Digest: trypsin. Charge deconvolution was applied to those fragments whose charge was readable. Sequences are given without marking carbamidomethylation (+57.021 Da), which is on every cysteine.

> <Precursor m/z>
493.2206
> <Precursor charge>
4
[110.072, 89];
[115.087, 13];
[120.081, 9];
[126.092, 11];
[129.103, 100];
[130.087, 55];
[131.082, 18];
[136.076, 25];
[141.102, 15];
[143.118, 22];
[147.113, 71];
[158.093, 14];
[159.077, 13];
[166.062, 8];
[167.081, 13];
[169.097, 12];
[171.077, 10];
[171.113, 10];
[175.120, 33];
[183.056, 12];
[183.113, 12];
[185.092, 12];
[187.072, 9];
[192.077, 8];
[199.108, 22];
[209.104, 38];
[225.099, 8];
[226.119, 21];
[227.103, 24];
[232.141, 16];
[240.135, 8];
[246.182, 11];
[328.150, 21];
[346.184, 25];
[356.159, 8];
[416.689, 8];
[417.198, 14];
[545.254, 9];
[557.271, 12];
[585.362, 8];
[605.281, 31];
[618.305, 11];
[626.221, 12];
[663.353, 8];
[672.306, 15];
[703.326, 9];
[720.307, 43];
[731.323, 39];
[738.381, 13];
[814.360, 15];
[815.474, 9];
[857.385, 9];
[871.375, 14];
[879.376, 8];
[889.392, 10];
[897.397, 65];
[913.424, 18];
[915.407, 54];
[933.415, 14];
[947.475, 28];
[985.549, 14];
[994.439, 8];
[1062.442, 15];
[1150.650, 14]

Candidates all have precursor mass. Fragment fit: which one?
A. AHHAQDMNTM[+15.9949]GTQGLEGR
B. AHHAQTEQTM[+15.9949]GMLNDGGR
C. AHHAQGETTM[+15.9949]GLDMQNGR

Select C (AHHAQGETTM[+15.9949]GLDMQNGR). The matched b and y ions number 6 for A, 5 for B and 11 for C.

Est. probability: 0.98
Fragment matches:
- imm(H), 110.072
- y1-NH3, 158.093
- y1, 175.120
- b2, 209.104
- y2, 232.141
- b3-H2O, 328.150
- y3, 346.184
- b8²⁺, 416.689
- b4, 417.198
- b5, 545.254
- y5, 605.281
- a7, 703.326
- y6, 720.307
- b7, 731.323
- b8-H2O, 814.360
- b9-H2O, 915.407
- b9, 933.415
- b10-H2O, 1062.442